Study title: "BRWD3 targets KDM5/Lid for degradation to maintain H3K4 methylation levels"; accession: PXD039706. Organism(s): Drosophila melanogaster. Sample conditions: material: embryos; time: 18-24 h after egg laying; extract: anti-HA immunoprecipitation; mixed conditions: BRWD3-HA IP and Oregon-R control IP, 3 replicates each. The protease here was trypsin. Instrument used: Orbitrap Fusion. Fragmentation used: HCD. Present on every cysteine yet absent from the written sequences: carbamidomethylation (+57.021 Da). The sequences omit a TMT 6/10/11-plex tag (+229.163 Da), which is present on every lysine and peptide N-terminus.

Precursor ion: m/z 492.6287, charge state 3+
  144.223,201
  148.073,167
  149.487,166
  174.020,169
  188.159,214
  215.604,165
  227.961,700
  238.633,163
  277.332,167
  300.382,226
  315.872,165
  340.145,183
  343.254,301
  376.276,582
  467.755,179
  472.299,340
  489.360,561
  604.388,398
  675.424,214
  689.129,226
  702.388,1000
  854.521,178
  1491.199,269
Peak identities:
ion	m/z
b_1	343.25
y_1	376.28
b_2	472.30
y_2	489.36
y_3	604.39
y_4	675.42
b_4	702.39
Call: IETEVADLK [confident]
Chemical formula: C60[13C]8H116N12[15N]2O21 | Error: -0.4 ppm | Explained intensity: 49% | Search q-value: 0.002 | Observed mass: 1474.864 Da | Order not shown by the fragments: T3-E4